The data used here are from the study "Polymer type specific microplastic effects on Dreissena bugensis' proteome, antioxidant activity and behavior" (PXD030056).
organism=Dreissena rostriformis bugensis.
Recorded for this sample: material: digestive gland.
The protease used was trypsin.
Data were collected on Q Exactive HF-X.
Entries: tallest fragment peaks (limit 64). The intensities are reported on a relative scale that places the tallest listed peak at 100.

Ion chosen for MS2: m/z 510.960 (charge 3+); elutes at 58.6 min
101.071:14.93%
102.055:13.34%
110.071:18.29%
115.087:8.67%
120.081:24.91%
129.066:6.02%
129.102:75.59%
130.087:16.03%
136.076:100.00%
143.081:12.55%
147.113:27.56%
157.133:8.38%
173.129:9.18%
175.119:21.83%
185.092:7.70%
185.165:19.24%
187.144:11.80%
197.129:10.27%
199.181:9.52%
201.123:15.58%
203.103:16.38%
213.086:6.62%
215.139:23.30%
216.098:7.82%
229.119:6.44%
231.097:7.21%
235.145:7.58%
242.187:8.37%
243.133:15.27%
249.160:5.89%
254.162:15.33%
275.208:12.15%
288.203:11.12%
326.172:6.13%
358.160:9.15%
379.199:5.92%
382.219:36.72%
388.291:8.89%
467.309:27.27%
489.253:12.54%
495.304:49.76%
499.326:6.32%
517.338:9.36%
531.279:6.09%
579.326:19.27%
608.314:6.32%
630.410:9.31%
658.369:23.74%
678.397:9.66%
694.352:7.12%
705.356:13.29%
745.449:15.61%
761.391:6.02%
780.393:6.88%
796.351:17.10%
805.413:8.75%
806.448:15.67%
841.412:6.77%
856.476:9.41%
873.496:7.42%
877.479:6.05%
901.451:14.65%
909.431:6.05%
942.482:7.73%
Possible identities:
* RPQIYQDLELKK: high
Mods: none; Explained intensity: 52%; Backbone bonds with an ion: 10 of 11; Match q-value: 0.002; From protein: Pyridine nucleotide-disulfide oxidoreductase domain-containing protein 2 (DPMN_156590, A0A9D4JBZ7); Location: 95-106; Specificity: one end was not made by the enzyme
Fragment ions:
m/z 147.113: y1 +K
m/z 275.208: y2 +K
m/z 388.291: y3 +L
m/z 517.338: y4 +E
m/z 630.410: y5 +L
m/z 745.449: y6 +D
m/z 873.496: y7 +Q
m/z 254.162: b2 +RP
m/z 382.219: b3 +Q
m/z 495.304: b4 +I
m/z 658.369: b5 +Y
m/z 901.451: b7 +QD
m/z 129.102: y1-H2O
m/z 130.087: y1-NH3
m/z 499.326: y4-H2O
m/z 856.476: y7-NH3
m/z 467.309: a4
m/z 358.160: int DLE
m/z 101.071: imm(Q)
m/z 102.055: imm(E)
m/z 136.076: imm(Y)